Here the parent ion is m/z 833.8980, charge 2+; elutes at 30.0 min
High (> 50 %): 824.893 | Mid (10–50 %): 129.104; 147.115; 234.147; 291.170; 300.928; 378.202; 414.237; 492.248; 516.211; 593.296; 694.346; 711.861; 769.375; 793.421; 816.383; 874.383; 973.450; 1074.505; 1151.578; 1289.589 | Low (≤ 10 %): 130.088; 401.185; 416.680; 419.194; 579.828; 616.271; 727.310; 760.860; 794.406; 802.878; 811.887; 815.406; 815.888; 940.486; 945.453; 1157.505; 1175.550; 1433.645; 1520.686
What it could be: {"EDRDPNFVTTNSGSK": 0.99}
Molecular formula: C68H107N21O28
Calculated monoisotopic mass: 1665.7594 Da
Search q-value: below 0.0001
Residues whose order the peaks leave open: P5-N6
Peaks accounted for: 129.104 [y1-H2O] | 130.088 [y1-NH3] | 147.115 [y1] | 234.147 [y2] | 291.170 [y3] | 378.202 [y4] | 401.185 [b3] | 492.248 [y5] | 516.211 [b4] | 593.296 [y6] | 694.346 [y7] | 711.861 [y13^2+] | 727.310 [b6] | 760.860 [y14-NH3^2+] | 769.375 [y14^2+] | 793.421 [y8] | 824.893 [precursor-H2O^2+] | 874.383 [b7] | 940.486 [y9] | 945.453 [a8] | 973.450 [b8] | 1074.505 [b9] | 1151.578 [y11] | 1175.550 [b10] | 1289.589 [b11] | 1433.645 [b13] | 1520.686 [b14]

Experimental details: Recorded for this sample: material: bacterial cells; medium: meat simulation medium; time: exponential growth phase. The peptides come from proteins digested with trypsin. The peptide ions were fragmented by HCD; the mass spectrometer was Q Exactive HF-X.